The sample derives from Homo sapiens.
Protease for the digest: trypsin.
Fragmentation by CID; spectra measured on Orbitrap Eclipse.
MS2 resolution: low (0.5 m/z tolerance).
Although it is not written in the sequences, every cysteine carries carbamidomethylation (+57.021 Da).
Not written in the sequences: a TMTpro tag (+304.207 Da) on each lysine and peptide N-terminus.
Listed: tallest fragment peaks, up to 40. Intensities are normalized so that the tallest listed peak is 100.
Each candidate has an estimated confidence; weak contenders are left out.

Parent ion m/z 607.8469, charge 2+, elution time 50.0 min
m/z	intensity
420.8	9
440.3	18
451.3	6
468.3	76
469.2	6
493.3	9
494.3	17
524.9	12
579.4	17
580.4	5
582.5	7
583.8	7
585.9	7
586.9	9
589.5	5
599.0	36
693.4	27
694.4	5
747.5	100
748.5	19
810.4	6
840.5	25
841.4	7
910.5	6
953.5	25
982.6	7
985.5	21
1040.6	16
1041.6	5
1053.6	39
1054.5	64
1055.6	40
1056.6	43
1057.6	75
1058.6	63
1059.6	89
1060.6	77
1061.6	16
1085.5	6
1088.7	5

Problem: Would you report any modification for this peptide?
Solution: No modification to report.

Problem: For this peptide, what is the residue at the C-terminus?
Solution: Arginine, i.e. R.

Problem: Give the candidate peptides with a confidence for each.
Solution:
1) YPQFISR: 99%

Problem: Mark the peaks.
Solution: y6 747.5, b1 +Y 468.3, b3 +PQ 693.4, b4 +F 840.5, b5 +I 953.5, b6 +S 1040.6, a1 440.3, prec-H2O 2+ 599.0, b1 iso1 469.2, b3 iso1 694.4, y6 iso1 748.5, b4 iso1 841.4, b6 iso1 1041.6

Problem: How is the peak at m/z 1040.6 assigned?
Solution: m/z 1040.6 is labelled b6, which refers to the first 6 residues (YPQFIS), charge 1+.